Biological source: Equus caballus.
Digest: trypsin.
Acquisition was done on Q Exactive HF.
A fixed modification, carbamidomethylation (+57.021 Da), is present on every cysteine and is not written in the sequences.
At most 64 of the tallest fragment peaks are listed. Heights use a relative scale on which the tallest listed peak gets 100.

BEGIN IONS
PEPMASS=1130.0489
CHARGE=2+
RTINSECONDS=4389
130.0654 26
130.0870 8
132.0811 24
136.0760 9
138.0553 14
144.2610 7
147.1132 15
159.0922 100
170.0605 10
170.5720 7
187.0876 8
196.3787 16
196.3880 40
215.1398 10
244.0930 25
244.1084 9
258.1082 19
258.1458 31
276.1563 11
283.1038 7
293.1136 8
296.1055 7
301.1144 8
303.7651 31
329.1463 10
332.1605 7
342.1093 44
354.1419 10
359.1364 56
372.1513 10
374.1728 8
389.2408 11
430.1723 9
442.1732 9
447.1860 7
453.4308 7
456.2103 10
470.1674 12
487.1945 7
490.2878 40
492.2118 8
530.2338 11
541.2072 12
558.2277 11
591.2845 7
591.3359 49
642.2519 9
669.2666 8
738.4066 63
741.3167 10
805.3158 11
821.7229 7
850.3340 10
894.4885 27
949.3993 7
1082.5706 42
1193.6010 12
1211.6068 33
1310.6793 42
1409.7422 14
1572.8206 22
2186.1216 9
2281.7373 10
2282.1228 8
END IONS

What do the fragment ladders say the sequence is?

The neutral mass is 2258.083 Da for the 2+ precursor at m/z 1130.0489.

y ions, from the C-terminus, starting at water plus a proton (19.018):
y1 147.1132: +128.0954 = K
y2 276.1563: +129.0431 = E
y3 389.2408: +113.0845 = L/I
y4 490.2878: +101.0470 = T
y5 591.3359: +101.0481 = T
y6 738.4066: +147.0707 = F
y ion 894.4885: +156.0819 = tentatively R, or G + V, order unknown
y ion 1082.5706: +188.0821 = tentatively S + T, order unknown
y ion 1211.6068: +129.0362 = E
y ion 1310.6793: +99.0725 = V
y ion 1409.7422: +99.0629 = V
y ion 1572.8206: +163.0784 = Y
Subtract the last y ion from the whole peptide (MH+): 686.27 = a gap (residues unknown)

b-ion series, N-terminus onward, starting at 1.007 (a proton):
b2 244.1084: +243.1011 = tentatively D + Q, or E + N, or G + W, order unknown
b3 359.1364: +115.0280 = D
b4 430.1723: +71.0359 = A
b5 487.1945: +57.0222 = G
b6 558.2277: +71.0332 = A
b8 850.3340: +292.1063 = tentatively E + Y, order unknown
b9 949.3993: +99.0653 = V

b 558.2277 plus y 1572.8206 differs from the neutral mass plus two protons by 129.05 = E

The steps fix [gap 243.1011]DAGAEYVVE[gap 188.0821][gap 156.0819]FTTLEK, where a mass stands for residues that they leave open. Any L could be I.

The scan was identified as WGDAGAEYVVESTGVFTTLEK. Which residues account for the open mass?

- WG: calculated 243.101, observed 243.1011
- ST: calculated 188.080, observed 188.0821
- GV: calculated 156.090, observed 156.0819
Calculated mass 2258.074 Da; observed 2258.083 Da.

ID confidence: very strong, 99%
Ion assignments: 130.0870 = y1-NH3; 136.0760 = immonium Y; 147.1132 = y1; 159.0922 = immonium W; 215.1398 = internal TL; 244.0930 = internal GDA; 244.1084 = b2; 258.1082 = internal GAE; 258.1458 = y2-H2O; 276.1563 = y2; 293.1136 = internal EY; 301.1144 = internal GDAG; 329.1463 = internal AGAE; 359.1364 = b3; 389.2408 = y3; 430.1723 = b4; 487.1945 = b5; 490.2878 = y4; 530.2338 = a6; 558.2277 = b6; 591.3359 = y5; 669.2666 = b7-H2O; 738.4066 = y6; 850.3340 = b8; 894.4885 = y8; 949.3993 = b9; 1082.5706 = y10; 1193.6010 = y11-H2O; 1211.6068 = y11; 1310.6793 = y12; 1409.7422 = y13; 1572.8206 = y14